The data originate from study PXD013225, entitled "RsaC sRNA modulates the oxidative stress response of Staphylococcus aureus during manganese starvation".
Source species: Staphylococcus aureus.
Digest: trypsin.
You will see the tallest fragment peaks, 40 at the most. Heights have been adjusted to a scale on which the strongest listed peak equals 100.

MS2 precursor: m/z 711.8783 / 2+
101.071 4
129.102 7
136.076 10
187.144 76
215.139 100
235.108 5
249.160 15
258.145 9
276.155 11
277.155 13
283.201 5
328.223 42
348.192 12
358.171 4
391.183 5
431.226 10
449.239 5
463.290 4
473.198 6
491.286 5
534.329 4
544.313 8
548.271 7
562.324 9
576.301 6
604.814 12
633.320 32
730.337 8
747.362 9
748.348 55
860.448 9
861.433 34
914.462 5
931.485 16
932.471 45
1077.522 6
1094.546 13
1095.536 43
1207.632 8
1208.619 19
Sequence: YGKITINLEDEK (confidence 90%)
Elemental formula: C63H103N15O22
Calculated mass: 1421.7402 Da
Mass error: +1.3 ppm
Matched intensity: 14%
Source protein: Superantigen-like protein SSL7 (TMSFP482_03710, A0A5S9C380)
Observed mass: 1421.742 Da
Stretches of unproven order: Y1-T5, L8-E9, E11-K12
Labelled peaks:
  129.102 y(1)-18
  136.076 imm(Y)
  258.145 y(2)-18
  276.155 y(2)
  391.183 y(3)
  633.320 y(5)
  730.337 y(6)-17
  747.362 y(6)
  860.448 y(7)